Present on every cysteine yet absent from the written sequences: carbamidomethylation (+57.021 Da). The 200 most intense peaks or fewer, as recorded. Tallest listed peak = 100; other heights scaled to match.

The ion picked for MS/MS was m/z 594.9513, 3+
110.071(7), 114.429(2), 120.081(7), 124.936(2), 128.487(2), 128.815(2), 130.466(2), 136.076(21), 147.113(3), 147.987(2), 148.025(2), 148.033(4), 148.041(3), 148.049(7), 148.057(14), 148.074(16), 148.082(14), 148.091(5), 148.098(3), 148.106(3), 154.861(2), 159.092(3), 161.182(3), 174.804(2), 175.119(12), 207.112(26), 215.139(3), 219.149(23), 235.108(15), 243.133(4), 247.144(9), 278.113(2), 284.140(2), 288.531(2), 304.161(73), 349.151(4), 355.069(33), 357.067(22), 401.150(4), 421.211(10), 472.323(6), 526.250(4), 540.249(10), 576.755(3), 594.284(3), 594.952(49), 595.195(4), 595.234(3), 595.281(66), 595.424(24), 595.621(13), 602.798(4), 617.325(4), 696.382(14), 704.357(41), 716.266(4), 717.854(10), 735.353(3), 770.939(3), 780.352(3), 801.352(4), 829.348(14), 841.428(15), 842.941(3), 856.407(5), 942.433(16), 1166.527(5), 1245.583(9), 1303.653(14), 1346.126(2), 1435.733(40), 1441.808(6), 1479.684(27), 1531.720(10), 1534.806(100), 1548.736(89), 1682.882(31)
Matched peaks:
ion	m/z
imm. H	110.071
imm. Y	136.076
y1+	175.119
a2+	207.112
b2+	235.108
int YN	278.113
y2+	304.161
b3+	349.151
y7++	421.211
b9++	540.249
precursor+++	594.952
precursor+++ 13C	595.281
precursor+++ 13C2	595.621
y10++	602.798
y5+	617.325
y6+	704.357
b6+	716.266
y12++	717.854
a7+	801.352
b7+	829.348
y14++	856.407
b8+	942.433
b10+	1166.527
y11+	1303.653
b13+	1479.684
y13-NH3+	1531.720
y13+	1548.736
Sequence: AYNMVDIIHSVVDER and a sodium ion in place of a proton (+21.982 Da), position not fixed by the fragments, probable, 90%
Protein: Propionyl-CoA carboxylase beta chain, mitochondrial (PCCB, P05166) | Measured neutral mass: 1781.832 Da

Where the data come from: Sampled organism(s): Homo sapiens. Conditions of this sample: strain: Jurkat T cells with Raji B cells; material: cell lysate; extract: Strep-Tactin affinity purification of PD-1 complexes. Protein cleavage by trypsin. Note that the instrument was Orbitrap Fusion Lumos. The software merged each recognised isotope cluster into one peak at charge 1.